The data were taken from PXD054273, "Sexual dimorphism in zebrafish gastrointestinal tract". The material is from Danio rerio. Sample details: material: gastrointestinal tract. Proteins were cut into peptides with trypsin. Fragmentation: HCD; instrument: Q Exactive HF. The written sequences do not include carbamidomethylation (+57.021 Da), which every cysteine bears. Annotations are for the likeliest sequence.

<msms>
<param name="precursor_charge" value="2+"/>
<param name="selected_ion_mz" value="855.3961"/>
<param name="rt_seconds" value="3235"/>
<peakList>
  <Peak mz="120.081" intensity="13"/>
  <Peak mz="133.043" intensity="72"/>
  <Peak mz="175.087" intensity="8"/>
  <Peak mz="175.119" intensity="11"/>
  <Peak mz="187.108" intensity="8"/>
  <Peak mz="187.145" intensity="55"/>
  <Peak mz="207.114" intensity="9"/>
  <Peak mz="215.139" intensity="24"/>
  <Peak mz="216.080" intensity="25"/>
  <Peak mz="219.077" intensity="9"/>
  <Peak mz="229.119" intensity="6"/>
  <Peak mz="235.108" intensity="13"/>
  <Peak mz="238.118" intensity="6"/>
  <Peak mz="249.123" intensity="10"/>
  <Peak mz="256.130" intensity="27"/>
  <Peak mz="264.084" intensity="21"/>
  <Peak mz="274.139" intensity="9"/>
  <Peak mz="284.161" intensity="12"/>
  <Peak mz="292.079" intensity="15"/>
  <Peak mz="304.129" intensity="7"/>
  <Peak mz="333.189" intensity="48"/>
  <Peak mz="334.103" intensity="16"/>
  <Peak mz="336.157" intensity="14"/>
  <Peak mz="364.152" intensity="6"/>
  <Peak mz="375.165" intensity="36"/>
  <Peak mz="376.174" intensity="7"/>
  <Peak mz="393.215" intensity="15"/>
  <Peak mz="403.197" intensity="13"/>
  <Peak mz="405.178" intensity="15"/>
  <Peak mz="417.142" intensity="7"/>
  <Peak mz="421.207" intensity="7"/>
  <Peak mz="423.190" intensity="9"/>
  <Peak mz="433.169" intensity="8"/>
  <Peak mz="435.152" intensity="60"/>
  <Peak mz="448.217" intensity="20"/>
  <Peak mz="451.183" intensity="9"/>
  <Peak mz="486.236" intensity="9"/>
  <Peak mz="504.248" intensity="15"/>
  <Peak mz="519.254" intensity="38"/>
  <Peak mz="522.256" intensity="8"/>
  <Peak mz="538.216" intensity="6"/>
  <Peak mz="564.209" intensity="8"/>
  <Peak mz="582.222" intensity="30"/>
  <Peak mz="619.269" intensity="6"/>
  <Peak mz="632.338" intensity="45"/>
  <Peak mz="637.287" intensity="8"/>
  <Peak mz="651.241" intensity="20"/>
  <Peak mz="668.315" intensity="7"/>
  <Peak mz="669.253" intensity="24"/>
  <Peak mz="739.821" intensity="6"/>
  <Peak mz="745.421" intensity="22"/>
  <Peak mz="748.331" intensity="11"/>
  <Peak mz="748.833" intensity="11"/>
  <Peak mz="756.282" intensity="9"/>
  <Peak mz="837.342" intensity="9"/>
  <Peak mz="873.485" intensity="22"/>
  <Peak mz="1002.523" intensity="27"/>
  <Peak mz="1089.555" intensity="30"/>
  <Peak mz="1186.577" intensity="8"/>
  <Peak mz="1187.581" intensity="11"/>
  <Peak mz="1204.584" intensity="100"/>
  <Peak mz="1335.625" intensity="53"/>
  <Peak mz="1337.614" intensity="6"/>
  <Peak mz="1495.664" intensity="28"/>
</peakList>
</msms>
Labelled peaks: y1 +R = 175.12; y3 +GT = 333.19; y4 +D = 448.22; y5 +A = 519.25; y6 +L = 632.34; y7 +I = 745.42; y8 +Q = 873.49; y9 +E = 1002.52; y10 +S = 1089.56; y11 +N(+0.98) = 1204.58; y12 +M = 1335.63; y12²⁺ = 668.32; y13 +C = 1495.66; y13²⁺ = 748.33; b2 +TL = 215.14; y11-H2O = 1186.58; y13-NH3²⁺ = 739.82; a2 = 187.15; internal-CM-CO = 264.08; internal-CM = 292.08; immonium C(cam) = 133.04; y13²⁺ 13C = 748.83; y11-H2O 13C = 1187.58
Match: TLCMN(+0.98)SEQILADGTR, 99%
Mods: deamidation on N5
Monoisotopic mass: 1708.7760 Da
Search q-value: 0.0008
From protein: Sucrase-isomaltase, intestinal (si, A0AC58HWA7)
Order not fixed by the main ion series: T1-L2, G13-T14